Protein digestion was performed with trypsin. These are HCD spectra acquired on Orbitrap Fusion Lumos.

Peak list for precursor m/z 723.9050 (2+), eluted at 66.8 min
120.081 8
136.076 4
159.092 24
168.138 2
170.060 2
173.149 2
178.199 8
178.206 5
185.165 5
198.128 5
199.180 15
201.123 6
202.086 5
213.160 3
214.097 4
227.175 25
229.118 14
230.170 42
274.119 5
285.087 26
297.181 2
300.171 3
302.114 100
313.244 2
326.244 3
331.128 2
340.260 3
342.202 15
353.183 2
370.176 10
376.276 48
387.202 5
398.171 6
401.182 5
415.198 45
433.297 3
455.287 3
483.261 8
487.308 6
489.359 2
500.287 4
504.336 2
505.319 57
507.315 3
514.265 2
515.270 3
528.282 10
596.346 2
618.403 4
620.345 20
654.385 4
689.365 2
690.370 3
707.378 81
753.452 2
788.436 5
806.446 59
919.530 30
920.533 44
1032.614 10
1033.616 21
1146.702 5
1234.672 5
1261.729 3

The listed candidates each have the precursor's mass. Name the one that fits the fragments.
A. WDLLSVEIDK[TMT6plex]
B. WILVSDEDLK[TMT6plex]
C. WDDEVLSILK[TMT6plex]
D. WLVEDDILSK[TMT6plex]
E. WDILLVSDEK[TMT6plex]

Answer: E
b and y ions matched: 6 for A, 3 for B, 3 for C, 4 for D and 10 for E.

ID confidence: high, 99%
Fragment matches: 159.092 -> imm W, 185.165 -> LV-CO internal, 199.180 -> IL-CO internal, 201.123 -> DI-CO internal, 213.160 -> LV internal, 227.175 -> IL internal, 229.118 -> DI internal, 230.170 -> intact tag, 274.119 -> a2, 302.114 -> b2, 326.244 -> LLV internal, 340.260 -> ILL internal, 342.202 -> DIL internal, 376.276 -> y1, 387.202 -> a3, 415.198 -> b3, 455.287 -> DILL internal, 487.308 -> y2-H2O, 500.287 -> a4, 505.319 -> y2, 528.282 -> b4, 620.345 -> y3, 689.365 -> y4-H2O, 707.378 -> y4, 788.436 -> y5-H2O, 806.446 -> y5, 919.530 -> y6, 1032.614 -> y7